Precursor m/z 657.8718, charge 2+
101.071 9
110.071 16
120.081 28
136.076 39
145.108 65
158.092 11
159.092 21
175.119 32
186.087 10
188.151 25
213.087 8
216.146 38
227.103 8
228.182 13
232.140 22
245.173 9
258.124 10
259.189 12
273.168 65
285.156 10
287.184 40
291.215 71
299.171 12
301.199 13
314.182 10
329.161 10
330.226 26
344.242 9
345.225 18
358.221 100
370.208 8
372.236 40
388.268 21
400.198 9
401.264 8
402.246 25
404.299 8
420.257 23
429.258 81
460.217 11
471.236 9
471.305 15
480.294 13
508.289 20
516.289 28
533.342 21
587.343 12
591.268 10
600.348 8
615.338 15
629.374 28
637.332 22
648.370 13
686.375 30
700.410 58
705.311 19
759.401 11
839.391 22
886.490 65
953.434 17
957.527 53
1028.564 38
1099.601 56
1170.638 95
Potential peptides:
- (+144.10)-AAAAWALGQVGR, firm
PTMs: an iTRAQ 4-plex tag on the N-terminus | Intensity explained: 57% | Backbone bonds with an ion: 9 of 11
Peak assignments:
mz,ion
175.119,y(1)
232.140,y(2)
516.289,y(5)
629.374,y(6)
700.410,y(7)
886.490,y(8)
957.527,y(9)
1028.564,y(10)
1099.601,y(11)
216.146,b(1)
287.184,b(2)
358.221,b(3)
429.258,b(4)
615.338,b(5)
686.375,b(6)
158.092,y(1)-NH3
314.182,y(3)-NH3
188.151,a(1)
259.189,a(2)
330.226,a(3)
401.264,a(4)
587.343,a(5)
186.087,GQ internal
258.124,AW internal
285.156,GQV internal
299.171,LGQ internal
329.161,AAW internal
370.208,ALGQ internal
400.198,AAAW internal
101.071,immonium Q
159.092,immonium W
145.108,tag ion

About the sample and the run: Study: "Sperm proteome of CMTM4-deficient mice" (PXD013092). The specimen is from Mus musculus. Sample conditions: material: sperm; itraq mix: Cmtm4 knockout and wild type. Proteolytic enzyme: trypsin. Tandem mass spectra were obtained on Q Exactive.